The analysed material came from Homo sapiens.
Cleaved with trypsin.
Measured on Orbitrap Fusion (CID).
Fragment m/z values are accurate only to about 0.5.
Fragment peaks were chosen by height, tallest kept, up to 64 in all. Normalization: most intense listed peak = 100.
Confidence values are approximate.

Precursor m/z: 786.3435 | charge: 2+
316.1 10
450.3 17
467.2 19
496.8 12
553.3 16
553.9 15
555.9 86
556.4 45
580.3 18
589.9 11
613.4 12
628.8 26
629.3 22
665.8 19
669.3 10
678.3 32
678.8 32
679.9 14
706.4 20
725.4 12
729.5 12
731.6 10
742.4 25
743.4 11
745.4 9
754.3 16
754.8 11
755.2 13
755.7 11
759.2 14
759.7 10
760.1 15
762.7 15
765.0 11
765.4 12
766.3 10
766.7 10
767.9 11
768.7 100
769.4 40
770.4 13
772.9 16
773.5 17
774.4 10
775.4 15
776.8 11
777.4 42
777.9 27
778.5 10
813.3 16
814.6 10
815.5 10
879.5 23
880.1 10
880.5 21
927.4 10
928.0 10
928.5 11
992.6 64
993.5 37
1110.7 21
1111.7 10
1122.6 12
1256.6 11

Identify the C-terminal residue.
It is arginine (R).

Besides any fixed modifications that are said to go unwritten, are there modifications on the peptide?
Yes. Present: trioxidation on C4 and oxidation on M10.

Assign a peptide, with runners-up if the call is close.
SEVC(+47.98)ILHEYM(+15.99)QR
Match probability: 0.90

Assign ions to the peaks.
mz,ion
316.1,b3
450.3,y3
467.2,b4
496.8,y7++
580.3,b5
613.4,y4
628.8,y9++
678.3,y10++
742.4,y5
743.4,y5 iso1
777.4,prec-H2O++
879.5,y6
992.6,y7
993.5,y7 iso1
1122.6,b9
1256.6,y9

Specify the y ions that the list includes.
y3, y4, y5, y6, y7, y9 and y10.

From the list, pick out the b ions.
b3, b4, b5 and b9.

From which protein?
Microprocessor complex subunit DGCR8 (DGCR8, Q8WYQ5), residues 511 to 522.